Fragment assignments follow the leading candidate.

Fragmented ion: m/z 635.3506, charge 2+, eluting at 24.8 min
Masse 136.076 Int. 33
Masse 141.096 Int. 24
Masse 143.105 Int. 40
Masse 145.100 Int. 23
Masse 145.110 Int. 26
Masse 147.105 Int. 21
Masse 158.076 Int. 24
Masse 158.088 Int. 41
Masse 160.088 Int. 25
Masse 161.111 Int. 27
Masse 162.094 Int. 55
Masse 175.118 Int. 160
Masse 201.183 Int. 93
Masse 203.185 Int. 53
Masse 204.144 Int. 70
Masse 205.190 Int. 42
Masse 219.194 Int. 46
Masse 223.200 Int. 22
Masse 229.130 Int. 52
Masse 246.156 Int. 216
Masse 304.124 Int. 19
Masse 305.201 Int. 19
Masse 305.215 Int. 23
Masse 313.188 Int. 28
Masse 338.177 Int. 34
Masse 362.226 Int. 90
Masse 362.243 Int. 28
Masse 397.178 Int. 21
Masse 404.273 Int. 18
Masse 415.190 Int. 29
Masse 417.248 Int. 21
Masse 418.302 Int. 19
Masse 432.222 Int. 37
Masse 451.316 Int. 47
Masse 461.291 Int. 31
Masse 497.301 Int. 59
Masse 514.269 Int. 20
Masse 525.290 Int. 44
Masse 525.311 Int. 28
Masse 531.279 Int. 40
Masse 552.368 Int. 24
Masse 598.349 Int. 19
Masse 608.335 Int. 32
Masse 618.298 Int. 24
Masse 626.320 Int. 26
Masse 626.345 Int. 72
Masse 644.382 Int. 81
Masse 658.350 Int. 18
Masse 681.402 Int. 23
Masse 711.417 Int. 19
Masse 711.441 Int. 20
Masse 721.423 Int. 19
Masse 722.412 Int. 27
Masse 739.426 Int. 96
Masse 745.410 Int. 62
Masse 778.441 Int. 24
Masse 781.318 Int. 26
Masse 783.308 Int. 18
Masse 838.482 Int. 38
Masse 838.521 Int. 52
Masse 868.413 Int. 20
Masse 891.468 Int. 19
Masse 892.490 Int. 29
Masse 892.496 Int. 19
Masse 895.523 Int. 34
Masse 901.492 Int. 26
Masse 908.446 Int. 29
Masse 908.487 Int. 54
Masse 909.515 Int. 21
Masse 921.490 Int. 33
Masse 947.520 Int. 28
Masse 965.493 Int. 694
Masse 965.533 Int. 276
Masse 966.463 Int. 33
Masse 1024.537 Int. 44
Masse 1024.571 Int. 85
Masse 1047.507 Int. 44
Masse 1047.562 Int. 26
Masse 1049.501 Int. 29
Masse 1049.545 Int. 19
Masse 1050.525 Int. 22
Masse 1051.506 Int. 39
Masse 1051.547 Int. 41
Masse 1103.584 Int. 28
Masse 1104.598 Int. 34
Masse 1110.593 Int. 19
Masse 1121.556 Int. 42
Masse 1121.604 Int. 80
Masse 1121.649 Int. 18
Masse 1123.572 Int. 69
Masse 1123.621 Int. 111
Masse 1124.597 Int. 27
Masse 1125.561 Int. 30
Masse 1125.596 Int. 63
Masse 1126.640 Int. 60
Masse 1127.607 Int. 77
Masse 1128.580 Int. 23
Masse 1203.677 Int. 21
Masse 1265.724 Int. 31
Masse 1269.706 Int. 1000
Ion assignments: {"136.08": "Y immonium", "175.12": "y1+", "229.13": "y2-NH3+", "246.16": "y2+", "305.22": "cleaved tag", "415.19": "y4-NH3+", "432.22": "y4+", "497.30": "a2+", "514.27": "y5-NH3+", "525.29": "b2+", "531.28": "y5+", "598.35": "a3+", "608.34": "b3-H2O+", "626.35": "b3+", "644.38": "y6+", "721.42": "b4-H2O+", "739.43": "b4+", "745.41": "y7+", "838.48": "b5+", "891.47": "y8-NH3+", "895.52": "b6+", "908.49": "y8+", "1024.57": "b7+", "1269.71": "precursor+"}
Peptide call: (itraq8)-GYTLVGEAR
Match probability: 0.90
PTMs: an iTRAQ 8-plex tag on the N-terminus
Molecular formula: C49[13C]7H92N15[15N]O17
Mass error: -13.0 ppm
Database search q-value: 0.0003
Organism: Felis catus

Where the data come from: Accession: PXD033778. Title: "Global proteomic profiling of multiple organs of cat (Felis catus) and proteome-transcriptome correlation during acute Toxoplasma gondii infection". Species: Felis catus. Sample conditions: time: 7 days post-infection. enzyme=trypsin. The spectra were recorded on TripleTOF 5600.